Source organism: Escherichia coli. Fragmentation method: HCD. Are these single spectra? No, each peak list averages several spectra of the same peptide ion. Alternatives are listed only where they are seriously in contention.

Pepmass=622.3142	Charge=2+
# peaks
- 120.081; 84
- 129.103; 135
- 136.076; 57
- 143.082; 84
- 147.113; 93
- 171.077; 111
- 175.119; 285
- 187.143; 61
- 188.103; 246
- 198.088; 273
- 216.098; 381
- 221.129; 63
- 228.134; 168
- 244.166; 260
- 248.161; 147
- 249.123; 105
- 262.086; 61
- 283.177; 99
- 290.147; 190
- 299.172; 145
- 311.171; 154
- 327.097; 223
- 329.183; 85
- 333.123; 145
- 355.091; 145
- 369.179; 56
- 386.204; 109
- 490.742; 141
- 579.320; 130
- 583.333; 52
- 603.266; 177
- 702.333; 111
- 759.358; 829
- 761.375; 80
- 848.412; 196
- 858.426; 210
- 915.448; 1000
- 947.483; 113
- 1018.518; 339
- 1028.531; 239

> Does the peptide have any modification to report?
Yes, it bears carbamidomethylation on C12.

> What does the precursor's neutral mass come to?
1242.614 Da, calculated as (m/z − 1.00728) × 2.

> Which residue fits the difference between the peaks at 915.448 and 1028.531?
Subtraction gives 113.083, which matches the residue mass of leucine or isoleucine (L/I) (113.084).

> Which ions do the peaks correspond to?
188.103 [a2], 198.088 [b2-H2O], 216.098 [b2], 311.171 [b3-H2O], 329.183 [b3], 333.123 [y3], 369.179 [b4-NH3], 386.204 [b4], 603.266 [y5], 702.333 [y6], 759.358 [y7], 858.426 [y8], 915.448 [y9], 1028.531 [y10]

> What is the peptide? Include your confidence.
NTIGVGVNRPGC(+57.02) (almost certain, 99%)

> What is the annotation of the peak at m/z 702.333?
Peak m/z 702.333 -> y6: the last 6 residues (VNRPGC), charge 1+.

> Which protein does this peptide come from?
L-threonine 3-dehydrogenase (tdh, P07913), residues 109 to 120.

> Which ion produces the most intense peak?
m/z 915.448, ion y9, the last 9 residues (GVGVNRPGC), charge 1+.

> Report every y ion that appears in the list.
y3, y5, y6, y7, y8, y9 and y10.